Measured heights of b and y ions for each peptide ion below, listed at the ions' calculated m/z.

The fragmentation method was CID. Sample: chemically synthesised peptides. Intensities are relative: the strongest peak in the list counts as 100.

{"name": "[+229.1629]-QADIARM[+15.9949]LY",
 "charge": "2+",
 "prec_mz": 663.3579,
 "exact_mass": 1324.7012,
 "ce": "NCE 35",
 "masses": [442.761, 516.279, 544.293, 572.821, 782.423],
 "heights": [11.1, 11.1, 100.0, 33.3, 66.7],
 "assignment": ["b6^2", "b7^2", "b3", "b8^2", "y6"]}

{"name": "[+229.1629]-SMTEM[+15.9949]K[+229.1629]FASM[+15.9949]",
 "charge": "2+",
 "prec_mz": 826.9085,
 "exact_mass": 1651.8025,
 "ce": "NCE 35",
 "masses": [665.351, 668.811, 678.333, 700.870, 744.386],
 "heights": [33.3, 66.7, 33.3, 100.0, 66.7],
 "assignment": ["b7^2", "y9^2", "b4", "b8^2", "b9^2"]}

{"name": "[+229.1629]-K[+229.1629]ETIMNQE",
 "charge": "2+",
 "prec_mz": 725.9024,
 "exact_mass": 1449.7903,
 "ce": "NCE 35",
 "masses": [276.119, 390.162, 465.805, 521.202, 531.325, 587.428, 588.347, 634.286, 652.376, 716.471, 817.518, 930.602, 1061.643, 1175.686],
 "heights": [2.0, 2.0, 17.0, 2.0, 23.0, 10.0, 59.0, 1.0, 100.0, 14.0, 7.0, 17.0, 17.0, 10.0],
 "assignment": ["y2", "y3", "b4^2", "y4", "b5^2", "b1", "b6^2", "y5", "b7^2", "b2", "b3", "b4", "b5", "b6"]}

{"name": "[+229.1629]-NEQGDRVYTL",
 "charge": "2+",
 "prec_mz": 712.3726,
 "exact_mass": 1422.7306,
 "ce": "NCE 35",
 "masses": [233.150, 344.213, 465.236, 473.256, 476.248, 514.770, 596.301, 601.314, 646.825, 651.382, 658.336, 766.409, 773.363, 823.431, 929.464, 951.489, 1028.532, 1080.532, 1191.596],
 "heights": [2.0, 13.0, 32.0, 29.0, 2.0, 10.0, 42.0, 14.0, 41.0, 96.0, 5.0, 2.0, 100.0, 11.0, 3.0, 27.0, 2.0, 12.0, 3.0],
 "assignment": ["y2", "b1", "b6^2", "b2", "y8^2", "b7^2", "b8^2", "b3", "b9^2", "y5", "b4", "y6", "b5", "y7", "b6", "y8", "b7", "y9", "b8"]}

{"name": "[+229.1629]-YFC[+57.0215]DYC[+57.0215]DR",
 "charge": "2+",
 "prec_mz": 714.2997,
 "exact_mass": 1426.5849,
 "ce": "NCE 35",
 "masses": [290.146, 393.234, 444.652, 450.177, 540.302, 613.240, 728.267, 815.360, 888.297, 978.423, 1035.366, 1138.453, 1253.480],
 "heights": [1.0, 11.0, 6.0, 2.0, 8.0, 100.0, 3.0, 98.0, 6.0, 11.0, 17.0, 6.0, 33.0],
 "assignment": ["y2", "b1", "y6^2", "y3", "b2", "y4", "y5", "b4", "y6", "b5", "y7", "b6", "b7"]}

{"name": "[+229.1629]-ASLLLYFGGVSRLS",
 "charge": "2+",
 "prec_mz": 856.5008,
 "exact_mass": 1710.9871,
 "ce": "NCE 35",
 "masses": [301.207, 388.239, 462.267, 501.323, 549.801, 561.336, 606.343, 614.407, 618.357, 662.885, 675.378, 706.401, 727.492, 747.438, 803.980, 822.447, 890.555, 985.510, 1037.623, 1094.645, 1098.594, 1151.666, 1211.678, 1250.735, 1324.762, 1411.794, 1493.868],
 "heights": [15.0, 21.0, 4.0, 34.0, 1.0, 2.0, 3.0, 49.0, 6.0, 3.0, 21.0, 2.0, 54.0, 13.0, 100.0, 27.0, 29.0, 45.0, 14.0, 7.0, 36.0, 8.0, 28.0, 7.0, 9.0, 22.0, 1.0],
 "assignment": ["b1", "b2", "y4", "b3", "y10^2", "y5", "y11^2", "b4", "y6", "y12^2", "y7", "y13^2", "b5", "b12^2", "b13^2", "y8", "b6", "y9", "b7", "b8", "y10", "b9", "y11", "b10", "y12", "y13", "b12"]}

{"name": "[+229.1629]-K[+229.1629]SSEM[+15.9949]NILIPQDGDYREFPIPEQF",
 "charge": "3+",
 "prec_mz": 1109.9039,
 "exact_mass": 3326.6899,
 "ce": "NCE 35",
 "masses": [445.771, 519.289, 520.240, 576.310, 587.428, 633.324, 674.460, 689.394, 730.377, 745.936, 761.492, 794.463, 806.868, 858.492, 877.445, 890.535, 916.005, 919.423, 944.516, 975.965, 1002.030, 1032.507, 1083.561, 1089.049, 1151.613, 1161.612, 1162.589, 1226.133, 1264.697, 1299.667, 1325.652, 1327.626, 1348.194, 1377.781, 1404.736, 1490.865, 1497.701, 1517.783, 1587.918, 1612.728, 1831.004, 1837.839, 1950.923],
 "heights": [4.0, 2.0, 27.0, 19.0, 7.0, 40.0, 1.0, 74.0, 6.0, 92.0, 2.0, 2.0, 3.0, 2.0, 4.0, 4.0, 8.0, 22.0, 3.0, 3.0, 9.0, 1.0, 3.0, 14.0, 2.0, 2.0, 4.0, 6.0, 3.0, 26.0, 10.0, 3.0, 2.0, 7.0, 100.0, 27.0, 9.0, 6.0, 1.0, 2.0, 3.0, 42.0, 2.0],
 "assignment": ["b4^2", "b5^2", "y4", "b6^2", "b1", "y5", "b2", "b8^2", "y6", "b9^2", "b3", "b10^2", "y13^2", "b11^2", "y7", "b4", "b12^2", "y15^2", "b13^2", "y16^2", "b14^2", "y17^2", "b15^2", "y18^2", "b6", "b16^2", "y9", "b17^2", "b7", "b18^2", "y10", "y22^2", "b19^2", "b8", "b20^2", "b9", "y12", "b22^2", "b10", "y13", "b12", "y15", "y16"]}

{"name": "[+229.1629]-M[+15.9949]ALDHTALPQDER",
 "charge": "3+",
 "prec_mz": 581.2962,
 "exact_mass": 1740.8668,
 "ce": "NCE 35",
 "masses": [175.119, 304.162, 322.654, 377.206, 379.196, 407.210, 419.188, 448.243, 457.734, 465.238, 493.252, 533.767, 547.247, 549.794, 561.327, 598.321, 644.300, 647.823, 662.350, 676.354, 683.341, 719.864, 757.384, 784.385, 813.413, 828.421, 929.469, 985.497, 1098.582],
 "heights": [4.3, 68.5, 4.3, 1.1, 2.2, 17.4, 1.1, 7.6, 34.8, 1.1, 50.0, 10.9, 1.1, 100.0, 29.3, 2.2, 71.7, 1.1, 3.3, 13.0, 2.2, 76.1, 17.4, 4.3, 5.4, 22.8, 9.8, 2.2, 5.4],
 "assignment": ["y1", "y2", "y5^2", "b1", "y6^2", "b5^2", "y3", "b2", "b6^2", "y8^2", "b7^2", "y9^2", "y4", "b8^2", "b3", "b9^2", "y5", "y11^2", "b10^2", "b4", "y12^2", "b11^2", "y6", "b12^2", "b5", "y7", "y8", "b7", "b8"]}

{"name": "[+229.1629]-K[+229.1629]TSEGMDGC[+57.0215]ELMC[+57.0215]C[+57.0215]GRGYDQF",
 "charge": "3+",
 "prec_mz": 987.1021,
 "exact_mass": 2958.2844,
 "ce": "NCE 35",
 "masses": [388.258, 452.779, 481.290, 546.810, 587.428, 604.323, 632.834, 688.476, 703.786, 712.849, 768.307, 775.508, 777.371, 785.358, 833.913, 842.379, 848.323, 876.833, 899.433, 904.550, 934.347, 961.572, 999.867, 1002.410, 1059.464, 1087.974, 1092.612, 1162.440, 1166.025, 1207.639, 1264.661, 1276.067, 1293.481, 1333.581, 1397.610, 1406.565, 1535.608, 1553.734, 1752.660],
 "heights": [2.3, 14.0, 4.7, 7.0, 7.0, 100.0, 9.3, 2.3, 7.0, 18.6, 7.0, 2.3, 74.4, 4.7, 41.9, 14.0, 4.7, 4.7, 32.6, 18.6, 7.0, 7.0, 7.0, 11.6, 7.0, 2.3, 2.3, 27.9, 14.0, 11.6, 4.7, 23.3, 23.3, 23.3, 7.0, 14.0, 4.7, 4.7, 23.3],
 "assignment": ["b3^2", "b4^2", "b5^2", "b6^2", "b1", "b7^2", "b8^2", "b2", "y11^2", "b9^2", "y12^2", "b3", "b10^2", "y6", "b11^2", "y7", "y13^2", "y14^2", "b12^2", "b4", "y15^2", "b5", "y16^2", "y8", "b14^2", "b15^2", "b6", "y9", "b16^2", "b7", "b8", "b18^2", "y10", "b19^2", "b20^2", "y11", "y12", "b10", "y14"]}

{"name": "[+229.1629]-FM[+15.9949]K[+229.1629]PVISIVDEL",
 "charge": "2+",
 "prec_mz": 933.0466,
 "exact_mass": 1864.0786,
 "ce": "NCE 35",
 "masses": [377.239, 524.274, 595.872, 639.388, 671.413, 675.356, 695.930, 744.931, 745.464, 788.440, 802.978, 867.499, 881.532, 887.508, 984.561, 1077.653, 1190.737, 1277.769, 1341.819, 1390.853, 1488.854],
 "heights": [1.0, 2.0, 14.0, 23.0, 2.0, 1.0, 34.0, 3.0, 38.0, 6.0, 100.0, 70.0, 7.0, 4.0, 3.0, 5.0, 5.0, 2.0, 1.0, 2.0, 2.0],
 "assignment": ["b1", "b2", "b6^2", "b7^2", "y10^2", "y6", "b8^2", "y11^2", "b9^2", "y7", "b10^2", "b11^2", "b3", "y8", "y9", "b5", "b6", "b7", "y10", "b8", "y11"]}

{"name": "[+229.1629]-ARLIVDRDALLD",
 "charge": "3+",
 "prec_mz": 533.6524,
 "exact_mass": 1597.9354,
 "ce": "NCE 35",
 "masses": [229.158, 247.129, 301.207, 342.242, 351.693, 391.776, 431.250, 449.290, 457.308, 458.740, 515.282, 571.824, 584.854, 620.372, 649.875, 676.914, 683.477, 702.378, 733.456, 817.405, 897.572, 916.473],
 "heights": [31.6, 21.1, 5.3, 10.5, 21.1, 21.1, 10.5, 84.3, 15.8, 21.1, 15.8, 5.3, 52.6, 26.3, 5.3, 100.0, 5.3, 57.9, 31.6, 5.3, 5.3, 5.3],
 "assignment": ["b2^2", "y2", "b1", "b4^2", "y6^2", "b5^2", "y4", "b6^2", "b2", "y8^2", "y9^2", "y10^2", "b8^2", "b9^2", "y11^2", "b10^2", "b4", "y6", "b11^2", "y7", "b6", "y8"]}

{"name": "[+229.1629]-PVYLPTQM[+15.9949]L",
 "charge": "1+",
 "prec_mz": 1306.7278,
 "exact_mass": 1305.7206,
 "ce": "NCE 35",
 "masses": [426.291, 589.355, 605.296, 702.439, 718.380, 799.492, 881.444, 900.539, 1028.598, 1175.633],
 "heights": [11.0, 41.0, 11.0, 100.0, 4.0, 2.0, 2.0, 8.0, 27.0, 48.0],
 "assignment": ["b2", "b3", "y5", "b4", "y6", "b5", "y7", "b6", "b7", "b8"]}